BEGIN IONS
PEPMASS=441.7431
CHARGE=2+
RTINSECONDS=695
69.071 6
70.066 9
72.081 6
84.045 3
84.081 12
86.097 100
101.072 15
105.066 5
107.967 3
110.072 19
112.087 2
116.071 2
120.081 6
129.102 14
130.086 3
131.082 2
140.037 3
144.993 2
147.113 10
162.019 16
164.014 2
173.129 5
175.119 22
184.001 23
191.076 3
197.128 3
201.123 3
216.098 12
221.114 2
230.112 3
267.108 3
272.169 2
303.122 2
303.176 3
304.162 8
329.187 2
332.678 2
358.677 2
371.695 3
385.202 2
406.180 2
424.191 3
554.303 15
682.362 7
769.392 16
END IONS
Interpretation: ISQIHER
Confidence: high, 95%
Elemental formula: C37H63N13O12
Calculated monoisotopic mass: 881.4719 Da
Precursor mass error: -0.3 ppm
Explained intensity: 62%
Cleavages seen: 5 of 6
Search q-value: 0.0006
Species: Homo sapiens
Order not fixed by the main ion series: I4-H5
Fragment annotation:
  84.045 imm E-H2O
  86.097 imm L/I
  101.072 imm Q
  110.072 imm H
  112.087 imm R-NH3
  173.129 a2
  175.119 y1
  201.123 b2
  216.098 SQ internal
  267.108 HE internal
  304.162 y2
  329.187 b3
  332.678 y5-H2O++
  385.202 y6++
  424.191 y3-NH3
  554.303 y4
  682.362 y5
  769.392 y6

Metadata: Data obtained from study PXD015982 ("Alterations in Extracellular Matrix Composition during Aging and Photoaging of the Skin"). Organism: Homo sapiens. Recorded for this sample: material: skin, forearm (sun-exposed); extract: cellular fraction (NaCl/CHAPS). Protein cleavage by trypsin. The spectra were recorded on LTQ Orbitrap Velos.